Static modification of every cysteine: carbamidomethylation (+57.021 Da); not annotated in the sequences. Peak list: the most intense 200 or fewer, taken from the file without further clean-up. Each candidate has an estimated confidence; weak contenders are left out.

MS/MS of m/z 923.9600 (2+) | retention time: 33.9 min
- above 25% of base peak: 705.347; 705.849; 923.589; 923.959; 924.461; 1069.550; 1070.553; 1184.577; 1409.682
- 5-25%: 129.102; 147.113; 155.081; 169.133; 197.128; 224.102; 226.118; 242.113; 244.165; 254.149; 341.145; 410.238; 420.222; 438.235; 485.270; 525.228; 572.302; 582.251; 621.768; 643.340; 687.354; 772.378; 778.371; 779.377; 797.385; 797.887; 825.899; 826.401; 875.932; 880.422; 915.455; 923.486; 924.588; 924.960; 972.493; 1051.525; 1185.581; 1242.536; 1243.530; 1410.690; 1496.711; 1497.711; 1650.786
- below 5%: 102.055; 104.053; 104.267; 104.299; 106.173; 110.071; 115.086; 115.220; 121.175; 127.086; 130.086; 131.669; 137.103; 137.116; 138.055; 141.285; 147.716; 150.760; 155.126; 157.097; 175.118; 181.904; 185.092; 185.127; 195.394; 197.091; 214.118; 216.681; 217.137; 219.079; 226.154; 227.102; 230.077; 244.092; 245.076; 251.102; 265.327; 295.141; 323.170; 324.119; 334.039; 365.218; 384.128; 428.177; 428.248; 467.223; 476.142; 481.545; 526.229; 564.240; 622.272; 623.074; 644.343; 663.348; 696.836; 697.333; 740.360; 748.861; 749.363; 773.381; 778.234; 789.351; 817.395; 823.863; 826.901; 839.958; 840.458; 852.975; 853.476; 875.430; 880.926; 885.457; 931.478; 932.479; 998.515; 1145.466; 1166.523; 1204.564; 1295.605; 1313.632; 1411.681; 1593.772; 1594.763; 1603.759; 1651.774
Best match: PVGPSPQDPSLEASGPSPK, probability 99%
Chemical formula: C80H127N21O29 | Mass error: -2.9 ppm | Intensity explained: 79% | Source protein: SURP and G-patch domain-containing protein 2 (SUGP2, Q8IX01) | Organism: Homo sapiens | Order taken from the database: P1-V2, P6-Q7, P16-S17
Ion assignments: 102.055 -> immonium E | 127.086 -> int GP-CO | 129.102 -> y1-H2O | 130.086 -> y1-NH3 | 147.113 -> y1 | 155.081 -> int GP | 157.097 -> int VG | 169.133 -> a2 | 185.092 -> int PS | 197.128 -> b2 | 224.102 -> int GPS-H2O | 226.118 -> int PQ | 226.154 -> a3 | 242.113 -> int GPS | 244.092 -> int QD | 244.165 -> y2 | 254.149 -> b3 | 341.145 -> int PQD | 410.238 -> y4-H2O | 420.222 -> b5-H2O | 428.177 -> int SPQD | 428.248 -> y4 | 438.235 -> b5 | 485.270 -> y5 | 525.228 -> int PSPQD | 526.229 -> int PSPQD 13C | 572.302 -> y6 | 643.340 -> y7 | 644.343 -> y7 13C | 663.348 -> b7 | 696.836 -> y14-NH3^2+ | 697.333 -> y14-NH3^2+ 13C | 705.347 -> y14^2+ | 705.849 -> y14^2+ 13C | 740.360 -> y15-NH3^2+ | 748.861 -> y15^2+ | 749.363 -> y15^2+ 13C | 772.378 -> y8 | 773.381 -> y8 13C | 778.371 -> b8 | 779.377 -> b8 13C | 797.385 -> y16^2+ | 797.887 -> y16^2+ 13C | 817.395 -> y17-NH3^2+ | 825.899 -> y17^2+ | 826.401 -> y17^2+ 13C | 826.901 -> y17^2+ 13C2 | 875.430 -> b9 | 885.457 -> y9 | 915.455 -> parent-NH3^2+ | 923.959 -> parent^2+ | 924.461 -> parent^2+ 13C | 924.960 -> parent^2+ 13C2 | 972.493 -> y10 | 1051.525 -> y11-H2O | 1069.550 -> y11 | 1070.553 -> y11 13C | 1184.577 -> y12 | 1185.581 -> y12 13C | 1204.564 -> b12 | 1295.605 -> y13-NH3 | 1409.682 -> y14 | 1410.690 -> y14 13C | 1411.681 -> y14 13C2 | 1496.711 -> y15 | 1497.711 -> y15 13C | 1593.772 -> y16 | 1594.763 -> y16 13C | 1603.759 -> b17 | 1650.786 -> y17

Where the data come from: The sample was prepared from Homo sapiens. Conditions of this sample: strain: HEK293; material: cells; extract: total proteome; method: SILAC labelling; fraction: 04. For these spectra the fragmentation method was HCD.